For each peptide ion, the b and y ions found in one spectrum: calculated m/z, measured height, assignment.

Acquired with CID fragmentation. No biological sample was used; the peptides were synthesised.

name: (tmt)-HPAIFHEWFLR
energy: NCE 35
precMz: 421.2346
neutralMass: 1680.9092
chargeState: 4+
mz: [175.1190,184.1182,232.6446,268.1631,288.2030,311.1790,311.5150,324.7052,345.5117,354.5292,367.2291,375.7003,398.2394,406.8855,435.2714,439.2364,444.2298,466.7688,517.7640,531.2901,535.3190,574.3060,609.8246,621.3508,648.4031,658.3510,750.3933,795.4715]
rel_int: [0.06,0.02,0.02,0.05,0.07,0.05,0.04,0.05,0.03,0.14,0.43,0.01,0.03,0.05,0.16,1.00,0.06,0.16,0.06,0.10,0.02,0.19,0.11,0.14,0.02,0.05,0.05,0.05]
label: ["y1","b1++","b2++","b3++","y2","y4++","b6+++","b4++","y7+++","b7+++","b1","y5++","b5++","y9+++","y3","y10+++","y6++","b6++","y7++","b7++","b3","y8++","y9++","y4","b4","y10++","y5","b5"]

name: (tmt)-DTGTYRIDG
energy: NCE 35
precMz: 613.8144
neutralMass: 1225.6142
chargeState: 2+
mz: [230.6293,304.1503,345.1971,446.2448,462.2429,503.2663,518.7849,576.2983,604.3140,724.3624,767.3773,781.3839,882.4316]
rel_int: [0.02,0.01,0.09,0.01,0.15,0.02,0.03,1.00,0.13,0.01,0.04,0.03,0.13]
label: ["y4++","y3","b1","b2","b6++","b3","b7++","b8++","b4","y6","b5","y7","y8"]

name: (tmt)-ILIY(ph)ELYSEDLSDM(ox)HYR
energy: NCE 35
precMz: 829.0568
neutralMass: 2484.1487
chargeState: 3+
mz: [311.6419,338.1823,343.2543,369.1554,412.6714,456.3383,469.2134,475.2412,526.7269,569.4224,591.2482,622.2766,634.7642,716.2959,737.3035,772.8380,812.4521,824.3356,837.3593,937.4196,941.4946,958.8741,1015.4161,1052.4465,1054.5787,1071.9581,1074.4941,1156.0258,1181.4891,1217.6421,1268.5212,1304.6741,1431.5845,1433.7167,1544.6686,1548.7437,1661.8276,1863.8866]
rel_int: [0.04,0.16,0.22,0.04,0.13,0.25,0.23,0.21,0.15,0.60,0.12,0.26,0.27,0.69,0.50,0.57,0.50,0.02,0.05,0.28,0.93,0.07,0.05,0.25,1.00,0.12,0.26,0.32,0.12,0.36,0.30,0.02,0.08,0.04,0.01,0.11,0.02,0.02]
label: ["y4++","y2","b1","y5++","y6++","b2","y7++","y3","y8++","b3","y9++","y4","y10++","y11++","y5","y12++","b4","y6","y13++","y7","b5","y14++","y15++","y8","b6","y16++","b15++","b16++","y9","b7","y10","b8","y11","b9","y12","b10","b11","b13"]

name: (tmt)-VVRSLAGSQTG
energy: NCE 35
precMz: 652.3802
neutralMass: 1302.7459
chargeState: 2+
mz: [305.1456,329.2386,392.1776,392.7657,428.3070,449.1991,456.7950,488.2645,500.3111,520.2361,564.3403,584.4081,614.8642,633.3203,671.4402,720.3522,784.5242,855.5613,876.4534,912.5828,975.5218,999.6149,1127.6735]
rel_int: [0.01,0.20,0.01,0.06,0.24,0.04,0.05,0.02,0.18,0.09,1.00,0.13,0.91,0.07,0.03,0.01,0.09,0.10,0.19,0.08,0.38,0.09,0.10]
label: ["y3","b1","y4","b5++","b2","y5","b7++","y10++","b8++","y6","b9++","b3","b10++","y7","b4","y8","b5","b6","y9","b7","y10","b8","b9"]

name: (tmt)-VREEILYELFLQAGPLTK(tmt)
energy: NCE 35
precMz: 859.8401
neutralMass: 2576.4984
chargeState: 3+
mz: [329.2386,344.2338,372.7445,376.2757,472.2923,477.3234,485.3397,528.8344,566.8318,590.4075,602.3686,614.3823,631.3531,658.9106,687.4603,723.4319,743.4249,744.4817,761.4294,804.9636,815.5188,817.9714,882.0007,917.5192,918.0476,943.5774,946.0300,969.5930,994.5563,1051.0984,1056.6615,1101.6222,1132.6564,1203.7299,1261.6990,1316.8140,1374.7831,1521.8514,1634.9355,1762.9941,1834.0312,1891.0526]
rel_int: [0.01,0.04,0.01,0.15,0.03,0.13,0.02,0.02,0.02,0.04,0.01,0.02,0.10,0.04,0.81,0.01,0.08,1.00,0.48,0.03,0.49,0.42,0.61,0.97,0.92,0.15,0.71,0.04,0.02,0.10,0.07,0.12,0.03,0.03,0.03,0.01,0.04,0.05,0.05,0.01,0.01,0.03]
label: ["b1","y4++","y5++","y1","y7++","y2","b2","y8++","b7++","y3","y9++","b3","b8++","y10++","y4","y11++","b4","y5","b10++","y12++","y6","b11++","b12++","b13++","y14++","y7","b14++","b6","b15++","b16++","y8","b17++","b7","y9","b8","y10","b9","b10","b11","b12","b13","b14"]

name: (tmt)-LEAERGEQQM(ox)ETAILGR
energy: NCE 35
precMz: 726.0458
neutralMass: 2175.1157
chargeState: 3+
mz: [507.7745,672.3766,859.9145,916.4565]
rel_int: [1.00,1.00,1.00,1.00]
label: ["b7++","b4","b13++","b14++"]